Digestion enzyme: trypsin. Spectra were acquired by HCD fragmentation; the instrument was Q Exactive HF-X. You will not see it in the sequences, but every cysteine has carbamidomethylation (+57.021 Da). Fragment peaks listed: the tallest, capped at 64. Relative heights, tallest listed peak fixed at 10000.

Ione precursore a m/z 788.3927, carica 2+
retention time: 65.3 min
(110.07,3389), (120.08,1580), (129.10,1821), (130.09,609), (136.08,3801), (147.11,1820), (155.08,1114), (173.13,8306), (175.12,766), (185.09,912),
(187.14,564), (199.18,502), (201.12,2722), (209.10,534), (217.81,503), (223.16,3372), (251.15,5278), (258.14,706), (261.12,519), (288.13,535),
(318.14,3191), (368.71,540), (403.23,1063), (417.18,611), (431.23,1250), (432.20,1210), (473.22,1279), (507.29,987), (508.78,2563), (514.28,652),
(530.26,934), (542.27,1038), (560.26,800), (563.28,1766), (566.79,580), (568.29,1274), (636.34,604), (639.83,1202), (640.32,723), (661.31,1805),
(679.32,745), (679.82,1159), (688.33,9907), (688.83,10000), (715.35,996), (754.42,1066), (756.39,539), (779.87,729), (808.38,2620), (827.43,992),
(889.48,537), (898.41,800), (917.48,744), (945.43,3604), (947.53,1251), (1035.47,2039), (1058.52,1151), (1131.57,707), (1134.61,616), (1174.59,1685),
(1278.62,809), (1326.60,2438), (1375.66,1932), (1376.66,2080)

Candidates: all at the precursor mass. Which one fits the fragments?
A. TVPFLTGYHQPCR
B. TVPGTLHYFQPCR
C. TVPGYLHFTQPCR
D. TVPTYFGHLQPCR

C - TVPGYLHFTQPCR. Ion types: b and y; matched: 7 for A, 7 for B, 11 for C and 7 for D.

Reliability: almost certain
Ions assigned:
- 688.83: y11^2 isotope
- 688.33: y11^2
- 173.13: a2
- 251.15: internal-LH
- 136.08: immonium Y
- 945.43: y7
- 110.07: immonium H
- 223.16: internal-LH-28
- 318.14: internal-PGY
- 201.12: b2
- 808.38: y6
- 1376.66: y11 isotope
- 1375.66: y11
- 661.31: y5
- 120.08: immonium F
- 473.22: y7^2
- 568.29: internal-PGYLH
- 431.23: internal-PGYL
- 432.20: y3
- 679.82: y11-17^2
- 1058.52: y8
- 155.08: internal-PG
- 715.35: internal-PGYLHF
- 560.26: y4
- 175.12: y1
- 679.32: y11-18^2